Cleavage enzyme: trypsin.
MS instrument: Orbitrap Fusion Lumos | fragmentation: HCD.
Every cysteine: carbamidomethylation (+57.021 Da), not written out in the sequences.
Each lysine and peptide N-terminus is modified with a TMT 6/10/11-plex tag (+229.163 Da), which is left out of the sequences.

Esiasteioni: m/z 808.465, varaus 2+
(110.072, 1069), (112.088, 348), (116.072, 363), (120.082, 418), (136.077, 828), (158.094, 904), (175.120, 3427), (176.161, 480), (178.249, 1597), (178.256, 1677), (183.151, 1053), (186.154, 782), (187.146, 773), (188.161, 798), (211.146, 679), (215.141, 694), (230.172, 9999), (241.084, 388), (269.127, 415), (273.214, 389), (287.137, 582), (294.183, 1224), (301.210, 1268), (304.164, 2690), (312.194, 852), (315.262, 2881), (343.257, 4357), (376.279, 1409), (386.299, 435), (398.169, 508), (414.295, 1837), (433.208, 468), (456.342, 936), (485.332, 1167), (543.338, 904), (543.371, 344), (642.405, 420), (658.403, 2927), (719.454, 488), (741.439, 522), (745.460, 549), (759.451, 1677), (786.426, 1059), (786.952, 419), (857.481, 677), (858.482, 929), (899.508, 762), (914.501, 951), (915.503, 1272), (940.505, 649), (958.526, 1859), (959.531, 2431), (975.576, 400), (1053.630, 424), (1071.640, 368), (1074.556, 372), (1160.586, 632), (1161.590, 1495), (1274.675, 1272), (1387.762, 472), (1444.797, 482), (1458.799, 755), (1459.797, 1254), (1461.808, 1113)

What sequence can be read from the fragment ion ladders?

For precursor m/z 808.465 and charge 2+: neutral mass 1614.915 Da.

Take water plus a proton (19.018) as the start and read the y series from the C-terminus:
y1 175.120: +156.102 = R
y2 304.164: +129.044 = E
y3 433.208: +129.044 = E
y 857.481: +424.273 = a gap of unknown composition
y 958.526: +101.045 = T
y 1160.586: +202.060 = a gap that could be A + M, or D + S
How far from the last y ion to MH+? 455.34 = perhaps L/I + L/I, after taking off the terminal +229.16

Starting from a proton (1.007), the b series reads from the N-terminus:
b1 343.257: +342.250 = L/I with the terminal +229.16
b2 456.342: +113.085 = L/I
b3 543.371: +87.029 = S
b4 658.403: +115.032 = D
b5 759.451: +101.048 = T

From these steps alone: LLSDT(424.273 Da)EER. L stands for leucine or isoleucine, which have the same mass.

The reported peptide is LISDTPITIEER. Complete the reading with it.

PITI accounts for the 424.273 gap (calc. 424.269).
Calculated mass 1614.903 Da; observed 1614.915 Da.

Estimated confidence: very high
Peak identities: immonium R-NH3 (112.088) | y1-NH3 (158.094) | y1 (175.120) | intact tag (230.172) | y2-NH3 (287.137) | internal-TPI-H2O (294.183) | y2 (304.164) | internal-TPI (312.194) | a1 (315.262) | b1 (343.257) | y3 (433.208) | b2 (456.342) | b3 (543.371) | b4 (658.403) | b5-H2O (741.439) | b5 (759.451) | y7 (857.481) | y8 (958.526) | y10 (1160.586)